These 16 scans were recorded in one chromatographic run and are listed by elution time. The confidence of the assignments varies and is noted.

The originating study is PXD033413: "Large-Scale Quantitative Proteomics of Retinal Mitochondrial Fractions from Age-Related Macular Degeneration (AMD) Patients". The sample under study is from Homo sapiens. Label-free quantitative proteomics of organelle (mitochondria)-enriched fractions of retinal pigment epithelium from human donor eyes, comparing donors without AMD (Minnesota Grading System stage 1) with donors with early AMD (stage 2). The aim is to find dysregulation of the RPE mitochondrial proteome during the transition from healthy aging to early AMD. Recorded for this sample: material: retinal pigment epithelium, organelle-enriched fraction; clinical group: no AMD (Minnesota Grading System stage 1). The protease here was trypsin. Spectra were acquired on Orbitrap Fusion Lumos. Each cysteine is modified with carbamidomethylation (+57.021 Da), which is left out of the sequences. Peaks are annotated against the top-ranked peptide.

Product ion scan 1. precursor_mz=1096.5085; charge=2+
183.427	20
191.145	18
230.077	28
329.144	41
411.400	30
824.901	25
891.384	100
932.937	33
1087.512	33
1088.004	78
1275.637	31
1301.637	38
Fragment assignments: y8 (891.38), precursor-NH3++ (1088.00), b3 (329.14), b11 (1301.64), precursor-H2O++ (1087.51), y11 (1275.64), b2 (230.08)
Proposed peptide: NDVSEEKDQKKPENEMSGK
Confidence: uncertain, 60%
Could also be: n/a

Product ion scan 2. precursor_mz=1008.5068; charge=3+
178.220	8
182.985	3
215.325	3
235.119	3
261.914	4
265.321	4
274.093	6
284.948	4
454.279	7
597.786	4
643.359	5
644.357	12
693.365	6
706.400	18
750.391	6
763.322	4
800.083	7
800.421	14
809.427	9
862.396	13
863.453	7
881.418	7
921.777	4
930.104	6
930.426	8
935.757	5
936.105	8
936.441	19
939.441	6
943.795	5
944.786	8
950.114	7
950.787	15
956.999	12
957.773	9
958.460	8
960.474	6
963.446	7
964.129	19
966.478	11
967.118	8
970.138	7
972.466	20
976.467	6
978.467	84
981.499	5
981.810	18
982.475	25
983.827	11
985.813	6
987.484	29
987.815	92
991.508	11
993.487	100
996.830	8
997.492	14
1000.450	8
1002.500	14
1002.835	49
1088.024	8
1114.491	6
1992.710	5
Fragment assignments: no assignments
Proposed peptide: unknown

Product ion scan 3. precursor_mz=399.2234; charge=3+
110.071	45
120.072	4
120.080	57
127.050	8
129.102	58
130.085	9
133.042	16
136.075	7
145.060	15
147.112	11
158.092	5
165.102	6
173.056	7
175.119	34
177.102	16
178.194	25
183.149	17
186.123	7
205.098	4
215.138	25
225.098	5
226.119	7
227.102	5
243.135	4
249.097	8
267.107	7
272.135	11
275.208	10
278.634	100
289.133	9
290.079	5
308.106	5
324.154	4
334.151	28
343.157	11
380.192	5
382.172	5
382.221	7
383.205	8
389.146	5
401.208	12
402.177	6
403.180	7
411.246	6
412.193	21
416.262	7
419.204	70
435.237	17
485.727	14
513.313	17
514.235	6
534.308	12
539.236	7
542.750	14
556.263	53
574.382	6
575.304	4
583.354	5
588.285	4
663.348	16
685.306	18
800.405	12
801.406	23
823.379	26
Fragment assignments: no assignments
Proposed peptide: unassigned

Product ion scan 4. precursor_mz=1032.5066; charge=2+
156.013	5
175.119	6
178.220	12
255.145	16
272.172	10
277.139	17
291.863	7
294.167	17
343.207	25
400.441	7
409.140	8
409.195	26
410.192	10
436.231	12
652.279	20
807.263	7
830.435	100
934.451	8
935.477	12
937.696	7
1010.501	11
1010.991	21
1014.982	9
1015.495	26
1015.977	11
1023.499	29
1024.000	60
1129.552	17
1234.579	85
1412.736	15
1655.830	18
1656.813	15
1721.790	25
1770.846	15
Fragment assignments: y8 (830.44), b12 (1234.58), precursor-NH3++ (1024.00), precursor-H2O++ (1023.50), b3 (409.20), b17 (1721.79), y3 (343.21), b6 (652.28), y17 (1655.83), y11 (1129.55), b2 (294.17), b2-NH3 (277.14), y2-NH3 (255.15), y14 (1412.74), y18 (1770.85), b9 (935.48), y2 (272.17), y1 (175.12)
Proposed peptide: HRDGGEALVSPDGTVTEAPR
Confidence: probable, 90%
Could also be: n/a

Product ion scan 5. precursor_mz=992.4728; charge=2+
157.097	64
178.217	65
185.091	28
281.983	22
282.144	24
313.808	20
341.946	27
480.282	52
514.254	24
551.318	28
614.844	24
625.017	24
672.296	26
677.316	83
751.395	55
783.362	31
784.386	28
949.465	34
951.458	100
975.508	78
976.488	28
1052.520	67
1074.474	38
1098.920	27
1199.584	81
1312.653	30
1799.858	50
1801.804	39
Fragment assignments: y8 (951.46), y10 (1199.58), y9 (1052.52), a2 (157.10), y16 (1799.86), y6 (783.36), y11 (1312.65), b2 (185.09), b7 (672.30), b3 (282.14)
Proposed peptide: SPPSSSEIFTPAHEENVR
Confidence: probable, 90%
Could also be: n/a

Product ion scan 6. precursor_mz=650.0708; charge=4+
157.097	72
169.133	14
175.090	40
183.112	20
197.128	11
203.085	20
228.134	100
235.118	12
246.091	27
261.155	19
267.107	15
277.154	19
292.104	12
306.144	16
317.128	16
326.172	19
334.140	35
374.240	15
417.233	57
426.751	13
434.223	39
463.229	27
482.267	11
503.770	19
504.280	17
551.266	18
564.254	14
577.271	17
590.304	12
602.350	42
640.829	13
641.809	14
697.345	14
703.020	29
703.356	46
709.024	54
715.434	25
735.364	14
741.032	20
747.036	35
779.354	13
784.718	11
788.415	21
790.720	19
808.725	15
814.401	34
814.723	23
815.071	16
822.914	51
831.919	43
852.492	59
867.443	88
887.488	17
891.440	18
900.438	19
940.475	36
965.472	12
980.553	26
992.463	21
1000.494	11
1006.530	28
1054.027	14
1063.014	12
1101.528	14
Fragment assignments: no assignments
Proposed peptide: unidentified

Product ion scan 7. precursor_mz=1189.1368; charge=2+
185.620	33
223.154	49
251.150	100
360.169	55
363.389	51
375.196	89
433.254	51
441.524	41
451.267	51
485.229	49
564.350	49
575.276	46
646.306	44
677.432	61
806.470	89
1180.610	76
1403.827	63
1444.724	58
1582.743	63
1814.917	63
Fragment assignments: b2 (251.15), b7 (806.47), y3 (375.20), precursor-NH3++ (1180.61), b12 (1403.83), b6 (677.43), b4 (451.27), b4-H2O (433.25), b5 (564.35), a2 (223.15), y5 (575.28), y6 (646.31)
Proposed peptide: HLSIILEKDQLIQEAAAENNK
Confidence: probable, 90%
Could also be: n/a

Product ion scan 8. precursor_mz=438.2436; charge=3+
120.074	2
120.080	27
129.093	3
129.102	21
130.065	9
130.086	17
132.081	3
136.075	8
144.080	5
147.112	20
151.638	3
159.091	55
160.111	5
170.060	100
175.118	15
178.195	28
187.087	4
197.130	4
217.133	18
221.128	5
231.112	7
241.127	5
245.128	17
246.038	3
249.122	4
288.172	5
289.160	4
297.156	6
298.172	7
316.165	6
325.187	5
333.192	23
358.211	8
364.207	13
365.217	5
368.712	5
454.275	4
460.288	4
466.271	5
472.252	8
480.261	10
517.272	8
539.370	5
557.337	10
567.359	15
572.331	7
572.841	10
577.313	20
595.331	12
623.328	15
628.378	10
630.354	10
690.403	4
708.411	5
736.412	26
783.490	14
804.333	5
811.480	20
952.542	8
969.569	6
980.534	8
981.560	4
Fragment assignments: no assignments
Proposed peptide: unassigned

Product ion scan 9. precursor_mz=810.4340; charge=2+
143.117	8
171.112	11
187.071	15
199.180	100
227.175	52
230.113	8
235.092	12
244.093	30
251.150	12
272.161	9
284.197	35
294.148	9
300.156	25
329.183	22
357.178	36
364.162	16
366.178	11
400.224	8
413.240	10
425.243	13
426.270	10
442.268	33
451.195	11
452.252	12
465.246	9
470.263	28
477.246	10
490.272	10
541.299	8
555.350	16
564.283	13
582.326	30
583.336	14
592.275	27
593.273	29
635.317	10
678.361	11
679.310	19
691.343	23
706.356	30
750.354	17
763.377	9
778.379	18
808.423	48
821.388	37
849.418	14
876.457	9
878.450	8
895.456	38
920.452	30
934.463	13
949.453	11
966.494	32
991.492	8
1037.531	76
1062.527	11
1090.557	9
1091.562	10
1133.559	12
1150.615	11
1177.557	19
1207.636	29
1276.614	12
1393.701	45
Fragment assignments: no assignments
Proposed peptide: unidentified

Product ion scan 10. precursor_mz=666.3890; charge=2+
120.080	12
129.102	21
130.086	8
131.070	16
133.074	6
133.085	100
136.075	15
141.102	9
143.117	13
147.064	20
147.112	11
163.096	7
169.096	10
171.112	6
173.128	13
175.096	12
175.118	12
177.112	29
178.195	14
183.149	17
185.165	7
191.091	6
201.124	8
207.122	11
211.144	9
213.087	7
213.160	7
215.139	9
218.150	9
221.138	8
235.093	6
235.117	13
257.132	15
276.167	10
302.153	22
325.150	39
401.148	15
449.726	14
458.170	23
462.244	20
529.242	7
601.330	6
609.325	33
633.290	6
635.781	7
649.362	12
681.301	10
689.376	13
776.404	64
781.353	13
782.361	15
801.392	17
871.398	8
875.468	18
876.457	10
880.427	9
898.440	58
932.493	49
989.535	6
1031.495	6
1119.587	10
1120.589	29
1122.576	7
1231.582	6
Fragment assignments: no assignments
Proposed peptide: no confident match

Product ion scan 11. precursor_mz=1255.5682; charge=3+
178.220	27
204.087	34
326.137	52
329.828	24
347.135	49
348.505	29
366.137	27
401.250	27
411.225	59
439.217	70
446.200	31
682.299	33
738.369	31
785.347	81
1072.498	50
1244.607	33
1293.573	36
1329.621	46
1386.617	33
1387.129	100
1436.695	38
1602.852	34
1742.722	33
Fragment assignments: no assignments
Proposed peptide: unknown

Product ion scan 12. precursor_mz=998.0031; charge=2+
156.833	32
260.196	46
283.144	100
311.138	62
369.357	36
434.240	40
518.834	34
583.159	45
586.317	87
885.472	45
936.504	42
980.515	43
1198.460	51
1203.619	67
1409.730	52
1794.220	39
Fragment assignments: a2 (283.14), b2 (311.14), y12 (1409.73), b9 (1198.46), y2 (260.20)
Proposed peptide: FYFQCEGHEPTLLLIK
Confidence: probable, 90%
Could also be: n/a

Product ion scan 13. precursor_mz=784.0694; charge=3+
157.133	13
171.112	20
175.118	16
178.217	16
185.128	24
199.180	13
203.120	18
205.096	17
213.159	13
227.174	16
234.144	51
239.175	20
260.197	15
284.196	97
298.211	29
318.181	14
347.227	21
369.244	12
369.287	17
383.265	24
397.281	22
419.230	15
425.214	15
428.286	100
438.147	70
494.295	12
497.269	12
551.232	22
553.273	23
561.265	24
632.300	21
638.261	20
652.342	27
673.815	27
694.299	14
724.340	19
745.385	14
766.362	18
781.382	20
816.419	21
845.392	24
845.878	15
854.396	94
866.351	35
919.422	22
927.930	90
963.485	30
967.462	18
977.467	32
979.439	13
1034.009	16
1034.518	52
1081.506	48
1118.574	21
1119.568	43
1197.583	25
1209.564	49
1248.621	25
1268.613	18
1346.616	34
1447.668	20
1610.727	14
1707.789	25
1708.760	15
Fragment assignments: b3 (284.20), y13++ (854.40), y14++ (927.93), y9 (1209.56), y8 (1081.51), y10 (1346.62), y15++ (977.47), y5 (652.34), y10++ (673.82), y13 (1707.79), internal-GLLV (383.27), y13-H2O++ (845.39), y4 (553.27), b4 (397.28), y14-NH3++ (919.42), y6 (781.38), b2 (171.11), y11 (1447.67), y11++ (724.34), y7 (967.46), a4 (369.29), internal-LL (227.17), y16++ (1034.01), y1 (175.12), y3 (425.21), y13-NH3++ (845.88), y12 (1610.73), internal-LL-CO (199.18), internal-LV (213.16)
Proposed peptide: LGLLVFPYTHQNWEVQYSR
Confidence: secure, 99%
Could also be: n/a

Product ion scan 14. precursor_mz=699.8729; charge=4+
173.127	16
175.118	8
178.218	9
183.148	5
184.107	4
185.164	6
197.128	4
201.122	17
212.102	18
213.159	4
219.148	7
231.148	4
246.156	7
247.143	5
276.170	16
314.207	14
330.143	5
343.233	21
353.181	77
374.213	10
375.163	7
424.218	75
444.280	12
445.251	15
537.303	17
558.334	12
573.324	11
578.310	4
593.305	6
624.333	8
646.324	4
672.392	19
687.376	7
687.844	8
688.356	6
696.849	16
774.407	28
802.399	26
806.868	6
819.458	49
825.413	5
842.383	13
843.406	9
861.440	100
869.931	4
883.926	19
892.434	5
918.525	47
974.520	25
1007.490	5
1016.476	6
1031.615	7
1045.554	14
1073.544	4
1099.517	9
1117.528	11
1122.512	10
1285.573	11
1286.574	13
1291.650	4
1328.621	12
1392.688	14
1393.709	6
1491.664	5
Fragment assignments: no assignments
Proposed peptide: no reliable match

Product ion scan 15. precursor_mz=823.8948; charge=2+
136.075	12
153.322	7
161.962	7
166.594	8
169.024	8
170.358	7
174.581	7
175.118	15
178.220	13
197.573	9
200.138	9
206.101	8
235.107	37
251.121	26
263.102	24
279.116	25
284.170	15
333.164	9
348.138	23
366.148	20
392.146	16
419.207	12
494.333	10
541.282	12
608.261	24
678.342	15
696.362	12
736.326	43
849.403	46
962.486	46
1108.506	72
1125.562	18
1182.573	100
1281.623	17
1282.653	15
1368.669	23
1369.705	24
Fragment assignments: y9 (1182.57), y7 (962.49), y6 (849.40), y5 (736.33), internal-FS (235.11), a2 (251.12), b2 (279.12), y4 (608.26), y11 (1368.67), b3-H2O (348.14), b3 (366.15), y1 (175.12), imm. Y (136.08)
Proposed peptide: MFSVGYLIQCCLR
Confidence: secure, 99%
Could also be: n/a

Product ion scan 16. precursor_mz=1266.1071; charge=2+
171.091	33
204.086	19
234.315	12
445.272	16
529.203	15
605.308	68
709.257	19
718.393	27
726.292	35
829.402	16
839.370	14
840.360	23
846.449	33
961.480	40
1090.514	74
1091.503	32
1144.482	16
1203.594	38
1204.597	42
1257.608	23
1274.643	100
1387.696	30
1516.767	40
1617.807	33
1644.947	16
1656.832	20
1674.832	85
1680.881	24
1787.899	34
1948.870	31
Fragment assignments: no assignments
Proposed peptide: not identified